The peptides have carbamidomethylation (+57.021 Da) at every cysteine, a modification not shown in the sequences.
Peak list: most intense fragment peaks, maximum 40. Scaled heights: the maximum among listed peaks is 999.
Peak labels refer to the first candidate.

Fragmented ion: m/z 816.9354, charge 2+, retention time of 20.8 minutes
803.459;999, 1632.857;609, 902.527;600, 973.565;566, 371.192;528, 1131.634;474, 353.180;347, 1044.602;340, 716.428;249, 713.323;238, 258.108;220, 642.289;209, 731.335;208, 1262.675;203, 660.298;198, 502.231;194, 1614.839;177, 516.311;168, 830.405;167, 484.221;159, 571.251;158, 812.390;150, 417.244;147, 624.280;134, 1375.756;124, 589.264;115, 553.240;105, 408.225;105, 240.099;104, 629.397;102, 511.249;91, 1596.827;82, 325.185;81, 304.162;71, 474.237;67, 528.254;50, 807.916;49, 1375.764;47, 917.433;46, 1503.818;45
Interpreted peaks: {"y2": 304.162, "y3": 417.244, "y4": 516.311, "y5": 629.397, "y6": 716.428, "y7": 803.459, "y8": 902.527, "y9": 973.565, "y10": 1044.602, "y11": 1131.634, "y12": 1262.675, "y13": 1375.764, "y14": 1503.818, "b2": 258.108, "b3": 371.192, "b4": 502.231, "b5": 589.264, "b6": 660.298, "b7": 731.335, "b8": 830.405, "b9": 917.433, "b2-H2O": 240.099, "b3-H2O": 353.180, "b4-H2O": 484.221, "b5-H2O": 571.251, "b6-H2O": 642.289, "b7-H2O": 713.323, "b8-H2O": 812.390, "a4": 474.237, "prec": 1632.857}
Shortlist:
  EQLMSAAVSSIVIER	99%
Modifications: none
Chemical formula: C69H121N19O24S
Precursor mass error: +0.6 ppm
Share of listed intensity explained: 89%
Cleavages seen: 13 of 14
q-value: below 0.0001
Organism: Akkermansia muciniphila
Residues whose order the peaks leave open: E14-R15

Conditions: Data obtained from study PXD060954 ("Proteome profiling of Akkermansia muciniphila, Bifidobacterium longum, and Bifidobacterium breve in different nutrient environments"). In terms of species, the sample is from Akkermansia muciniphila ATCC BAA-835. Sample details: strain: ATCC BAA-835; treatment: monoculture; medium: BHI base medium; material: cell pellet; time: 24 h. The proteins had been digested by trypsin. The measurements were made on timsTOF Pro.